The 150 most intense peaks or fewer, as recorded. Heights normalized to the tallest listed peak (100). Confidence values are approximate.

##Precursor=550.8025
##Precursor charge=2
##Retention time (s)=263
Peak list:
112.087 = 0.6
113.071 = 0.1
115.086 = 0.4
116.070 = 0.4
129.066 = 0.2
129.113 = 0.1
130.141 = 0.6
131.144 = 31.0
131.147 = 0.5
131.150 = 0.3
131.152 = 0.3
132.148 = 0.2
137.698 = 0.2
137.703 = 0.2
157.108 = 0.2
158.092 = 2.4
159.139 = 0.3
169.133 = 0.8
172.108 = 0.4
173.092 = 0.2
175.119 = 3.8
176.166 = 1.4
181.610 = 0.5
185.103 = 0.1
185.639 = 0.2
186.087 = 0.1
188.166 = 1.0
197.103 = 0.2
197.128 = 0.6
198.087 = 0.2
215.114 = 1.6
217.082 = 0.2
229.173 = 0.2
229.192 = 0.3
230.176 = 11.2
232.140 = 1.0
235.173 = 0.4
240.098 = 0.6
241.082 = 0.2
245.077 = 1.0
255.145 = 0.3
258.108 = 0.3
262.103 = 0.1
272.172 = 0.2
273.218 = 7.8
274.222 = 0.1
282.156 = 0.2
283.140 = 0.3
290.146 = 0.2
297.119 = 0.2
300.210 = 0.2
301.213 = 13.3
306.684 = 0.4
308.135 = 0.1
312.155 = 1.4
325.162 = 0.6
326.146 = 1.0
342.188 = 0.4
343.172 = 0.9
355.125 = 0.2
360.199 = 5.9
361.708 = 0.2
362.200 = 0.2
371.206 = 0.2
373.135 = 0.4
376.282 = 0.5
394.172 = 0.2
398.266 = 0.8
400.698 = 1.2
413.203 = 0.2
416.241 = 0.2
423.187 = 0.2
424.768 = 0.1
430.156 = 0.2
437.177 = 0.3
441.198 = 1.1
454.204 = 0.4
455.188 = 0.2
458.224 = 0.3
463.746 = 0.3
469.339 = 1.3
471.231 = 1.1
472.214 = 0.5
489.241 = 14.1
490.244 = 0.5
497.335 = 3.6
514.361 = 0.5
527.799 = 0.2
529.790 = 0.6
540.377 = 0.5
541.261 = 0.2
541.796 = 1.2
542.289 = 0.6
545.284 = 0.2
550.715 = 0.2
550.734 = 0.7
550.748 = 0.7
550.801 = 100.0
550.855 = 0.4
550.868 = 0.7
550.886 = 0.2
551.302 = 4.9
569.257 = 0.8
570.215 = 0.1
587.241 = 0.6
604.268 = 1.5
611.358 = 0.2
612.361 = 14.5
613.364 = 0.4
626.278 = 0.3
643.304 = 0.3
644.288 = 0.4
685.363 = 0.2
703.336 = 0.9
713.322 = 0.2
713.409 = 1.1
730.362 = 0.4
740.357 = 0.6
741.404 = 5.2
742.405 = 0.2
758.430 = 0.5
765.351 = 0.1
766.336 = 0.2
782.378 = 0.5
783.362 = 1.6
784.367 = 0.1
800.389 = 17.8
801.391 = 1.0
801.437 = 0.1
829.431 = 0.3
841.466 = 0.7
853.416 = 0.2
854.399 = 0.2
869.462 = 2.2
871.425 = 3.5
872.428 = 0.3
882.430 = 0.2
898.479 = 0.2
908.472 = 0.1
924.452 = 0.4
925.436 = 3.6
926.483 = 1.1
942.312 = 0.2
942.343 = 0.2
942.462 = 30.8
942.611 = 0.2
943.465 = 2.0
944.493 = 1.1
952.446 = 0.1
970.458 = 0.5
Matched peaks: 175.119: y1 +R; 232.140: y2 +G; 360.199: y3 +Q; 489.241: y4 +E; 604.268: y5 +D; 703.336: y6 +V; 800.389: y7 +P; 400.698: y7²⁺; 612.361: b4; 741.404: b5 +E; 869.462: b6 +Q; 926.483: b7 +G; 157.108: y1-H2O; 158.092: y1-NH3; 215.114: y2-NH3; 342.188: y3-H2O; 343.172: y3-NH3; 471.231: y4-H2O; 472.214: y4-NH3; 587.241: y5-NH3; 782.378: y7-H2O; 783.362: y7-NH3; 908.472: b7-H2O; 841.466: a6; 898.479: a7; 541.796: prec-H2O²⁺; 542.289: prec-NH3²⁺; 550.801: prec²⁺; 169.133: int PV-CO; 186.087: int QG; 197.128: int PV; 217.082: int DE-CO; 240.098: int EQ-H2O; 245.077: int DE; 258.108: int EQ; 312.155: int PVD; 355.125: int DEQ-H2O; 373.135: int DEQ; 430.156: int DEQG; 441.198: int PVDE; 569.257: int PVDEQ; 626.278: int PVDEQG; 112.087: Imm-R-NH3; 129.113: Imm-R; 130.141: tag reporter; 131.144: tag reporter; 131.147: tag reporter; 131.150: tag reporter; 131.152: tag reporter; 490.244: y4 13C; 613.364: b4 13C; 742.405: b5 13C; 784.367: y7-NH3 13C; 801.391: y7 13C
Match: [TMT6plex]-APVDEQGR
Chance of being right: 0.99
Modified residues: a TMT 6/10/11-plex tag on the N-terminus | Formula: C43[13C]4H78N13[15N]O16 | Calculated mass: 1099.5825 Da | Precursor error: +7.2 ppm | Intensity explained: 67% | Bond coverage: 7 of 7 | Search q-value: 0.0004 | Source protein: Phosphate acetyltransferase (pta, P0A9M8) | Residues: 177-184 | Protein's organism: Escherichia coli | Measured neutral mass: 1099.590 Da | Specificity: one end was not made by the enzyme

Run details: organism=Escherichia coli. Conditions of this sample: strain: DH5-alpha; material: cell lysate digest; medium: LB broth. Cleaved with trypsin. The spectra come from Orbitrap Fusion, and fragmentation was by HCD.